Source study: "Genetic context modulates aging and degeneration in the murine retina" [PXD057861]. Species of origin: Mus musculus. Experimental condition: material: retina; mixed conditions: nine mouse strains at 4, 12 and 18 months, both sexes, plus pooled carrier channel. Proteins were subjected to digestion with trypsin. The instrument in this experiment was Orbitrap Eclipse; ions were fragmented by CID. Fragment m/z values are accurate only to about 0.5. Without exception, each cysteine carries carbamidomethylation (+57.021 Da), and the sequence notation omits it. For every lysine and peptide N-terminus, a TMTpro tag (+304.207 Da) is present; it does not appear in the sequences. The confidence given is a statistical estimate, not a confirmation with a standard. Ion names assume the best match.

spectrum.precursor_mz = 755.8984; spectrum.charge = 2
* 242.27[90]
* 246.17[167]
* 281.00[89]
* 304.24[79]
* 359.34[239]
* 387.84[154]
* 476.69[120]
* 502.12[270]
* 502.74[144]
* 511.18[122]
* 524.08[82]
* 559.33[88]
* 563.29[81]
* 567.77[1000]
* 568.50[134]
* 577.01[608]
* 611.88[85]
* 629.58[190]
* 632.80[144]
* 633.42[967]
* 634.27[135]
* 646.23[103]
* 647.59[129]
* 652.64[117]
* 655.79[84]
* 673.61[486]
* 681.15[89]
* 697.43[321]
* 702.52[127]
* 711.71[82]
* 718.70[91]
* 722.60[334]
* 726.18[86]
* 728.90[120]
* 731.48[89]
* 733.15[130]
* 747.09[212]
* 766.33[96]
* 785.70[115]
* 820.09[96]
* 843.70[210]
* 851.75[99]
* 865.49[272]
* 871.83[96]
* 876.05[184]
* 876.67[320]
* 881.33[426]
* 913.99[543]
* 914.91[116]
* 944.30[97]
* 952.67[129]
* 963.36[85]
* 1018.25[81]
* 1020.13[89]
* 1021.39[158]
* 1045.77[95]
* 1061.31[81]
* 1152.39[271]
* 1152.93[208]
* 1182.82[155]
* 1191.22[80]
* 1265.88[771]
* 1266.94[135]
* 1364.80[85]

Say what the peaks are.
y2 246.17, y3 359.34, y5 559.33, y6 646.23, b3 766.33, b4 865.49, b5 952.67, b8 1265.88, prec-H2O 2+ 747.09, b8 M+1 1266.94

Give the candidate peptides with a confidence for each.
WDCVSSILQV (confidence 0.99)

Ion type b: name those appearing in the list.
b3, b4, b5 and b8.

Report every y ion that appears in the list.
y2, y3, y5 and y6.

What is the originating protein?
ATP-dependent 6-phosphofructokinase, platelet type (Pfkp, Q9WUA3), residues 78 to 87.